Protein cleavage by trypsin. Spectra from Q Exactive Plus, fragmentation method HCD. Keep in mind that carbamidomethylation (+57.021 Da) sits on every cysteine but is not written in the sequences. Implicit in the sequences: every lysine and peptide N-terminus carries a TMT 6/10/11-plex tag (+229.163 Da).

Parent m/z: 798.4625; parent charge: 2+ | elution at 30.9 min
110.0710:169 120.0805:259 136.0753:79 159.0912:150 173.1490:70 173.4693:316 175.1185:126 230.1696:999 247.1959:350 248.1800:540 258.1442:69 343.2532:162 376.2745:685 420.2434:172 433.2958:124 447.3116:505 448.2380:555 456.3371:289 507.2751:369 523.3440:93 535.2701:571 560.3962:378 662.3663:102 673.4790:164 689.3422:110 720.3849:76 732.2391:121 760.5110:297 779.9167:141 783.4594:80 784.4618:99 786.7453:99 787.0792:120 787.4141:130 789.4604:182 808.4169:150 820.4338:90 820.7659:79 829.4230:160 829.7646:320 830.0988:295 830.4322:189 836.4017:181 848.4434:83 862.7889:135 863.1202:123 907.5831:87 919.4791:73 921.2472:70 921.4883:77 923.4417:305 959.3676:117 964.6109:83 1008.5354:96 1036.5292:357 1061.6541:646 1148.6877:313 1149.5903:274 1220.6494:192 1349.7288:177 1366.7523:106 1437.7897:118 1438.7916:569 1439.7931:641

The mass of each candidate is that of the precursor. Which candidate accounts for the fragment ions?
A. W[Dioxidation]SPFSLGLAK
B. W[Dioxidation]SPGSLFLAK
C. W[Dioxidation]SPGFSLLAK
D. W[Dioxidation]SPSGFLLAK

Candidate C. Compare the matched b and y ions: 10 for A, 12 for B, 14 for C and 12 for D.

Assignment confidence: fairly high, 90%
Ions assigned: 120.0805 is immonium F, 159.0912 is immonium W, 230.1696 is whole tag, 376.2745 is y1, 420.2434 is a1, 447.3116 is y2, 448.2380 is b1, 507.2751 is a2, 535.2701 is b2, 560.3962 is y3, 673.4790 is y4, 689.3422 is b4, 760.5110 is y5, 789.4604 is p-H2O++, 907.5831 is y6, 923.4417 is b6, 1008.5354 is a7, 1036.5292 is b7, 1061.6541 is y8, 1148.6877 is y9, 1220.6494 is b9